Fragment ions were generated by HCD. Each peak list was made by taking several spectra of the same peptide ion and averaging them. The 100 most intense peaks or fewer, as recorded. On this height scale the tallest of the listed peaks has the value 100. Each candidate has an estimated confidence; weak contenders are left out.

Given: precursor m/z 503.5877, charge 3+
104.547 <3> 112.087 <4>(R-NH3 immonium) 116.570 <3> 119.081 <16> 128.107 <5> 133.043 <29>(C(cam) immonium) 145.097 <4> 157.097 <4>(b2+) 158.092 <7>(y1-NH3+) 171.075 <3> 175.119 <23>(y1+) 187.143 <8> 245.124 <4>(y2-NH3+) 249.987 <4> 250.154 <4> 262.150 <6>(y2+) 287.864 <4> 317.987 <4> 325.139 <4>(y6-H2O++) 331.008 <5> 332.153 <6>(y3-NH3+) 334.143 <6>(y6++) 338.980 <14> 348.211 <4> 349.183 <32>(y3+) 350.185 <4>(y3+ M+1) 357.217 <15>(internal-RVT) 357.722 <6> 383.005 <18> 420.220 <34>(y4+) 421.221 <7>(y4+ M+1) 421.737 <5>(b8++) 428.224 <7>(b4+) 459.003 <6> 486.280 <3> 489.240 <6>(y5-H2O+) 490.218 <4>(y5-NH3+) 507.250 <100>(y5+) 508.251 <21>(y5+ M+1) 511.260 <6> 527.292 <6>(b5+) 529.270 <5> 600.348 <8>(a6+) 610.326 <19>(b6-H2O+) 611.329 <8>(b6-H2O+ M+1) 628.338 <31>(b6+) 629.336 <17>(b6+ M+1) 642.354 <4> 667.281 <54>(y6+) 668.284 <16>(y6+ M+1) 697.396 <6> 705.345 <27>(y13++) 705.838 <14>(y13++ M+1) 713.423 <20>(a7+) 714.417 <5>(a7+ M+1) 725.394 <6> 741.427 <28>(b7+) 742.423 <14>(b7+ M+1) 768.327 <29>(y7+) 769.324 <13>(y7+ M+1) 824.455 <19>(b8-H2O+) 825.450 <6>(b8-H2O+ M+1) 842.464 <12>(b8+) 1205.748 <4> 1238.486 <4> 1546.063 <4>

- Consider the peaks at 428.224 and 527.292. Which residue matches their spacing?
  Gap: 99.068 | Match: valine (V) | Residue mass: 99.068

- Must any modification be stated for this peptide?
  Affirmative: carbamidomethylation on C9.

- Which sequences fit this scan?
  VGDRVTITC(cam)SASSR
Probability correct: 99%
Runners-up: n/a

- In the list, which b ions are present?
  b2, b4, b5, b6, b7 and b8.

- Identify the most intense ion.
  For m/z 507.250, the assignment is y5+: the last 5 residues (SASSR), charge 1+.

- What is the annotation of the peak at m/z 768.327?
  The peak at m/z 768.327 comes from y7+, that is, the last 7 residues (TCSASSR), charge 1+.